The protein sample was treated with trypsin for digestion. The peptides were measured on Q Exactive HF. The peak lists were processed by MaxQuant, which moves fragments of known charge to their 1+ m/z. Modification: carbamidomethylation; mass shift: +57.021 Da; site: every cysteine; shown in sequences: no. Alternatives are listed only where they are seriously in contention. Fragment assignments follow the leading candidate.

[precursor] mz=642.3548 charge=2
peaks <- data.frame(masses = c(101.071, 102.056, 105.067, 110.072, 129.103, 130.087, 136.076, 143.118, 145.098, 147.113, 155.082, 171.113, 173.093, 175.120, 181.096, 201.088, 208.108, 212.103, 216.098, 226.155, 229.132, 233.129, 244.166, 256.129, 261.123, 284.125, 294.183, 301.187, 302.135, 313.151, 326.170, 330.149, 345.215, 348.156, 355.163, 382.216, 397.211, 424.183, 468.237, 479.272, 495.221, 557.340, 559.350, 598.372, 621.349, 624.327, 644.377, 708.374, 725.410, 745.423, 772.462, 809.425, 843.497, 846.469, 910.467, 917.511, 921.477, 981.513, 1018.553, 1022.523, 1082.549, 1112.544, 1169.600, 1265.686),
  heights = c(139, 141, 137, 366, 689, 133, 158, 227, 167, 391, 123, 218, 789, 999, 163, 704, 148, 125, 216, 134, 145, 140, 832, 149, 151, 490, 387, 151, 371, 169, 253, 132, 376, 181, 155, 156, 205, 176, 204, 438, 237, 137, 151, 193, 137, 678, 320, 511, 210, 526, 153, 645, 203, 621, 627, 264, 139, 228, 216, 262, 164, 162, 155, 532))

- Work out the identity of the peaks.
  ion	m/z
y_1 +K	147.113
y_2 +P	244.166
y_3 +T	345.215
y_5 +TI	559.350
y_7 +NV	772.462
y_8 +A	843.497
b_3 +QPS	313.151
y_1-H2O	129.103
y_1-NH3	130.087
y_2-H2O	226.155
b_2-H2O	208.108
b_4-NH3	424.183
b_5-NH3	495.221
b_9-H2O	921.477
b_10-H2O	1022.523
a_1	101.071

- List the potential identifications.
  QPSQANVTITPK
Estimated probability: 0.90

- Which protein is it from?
  L,D-transpeptidase LppS (lppS3, A0ABY3YXU9), residues 32 to 43.

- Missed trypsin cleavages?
  Zero.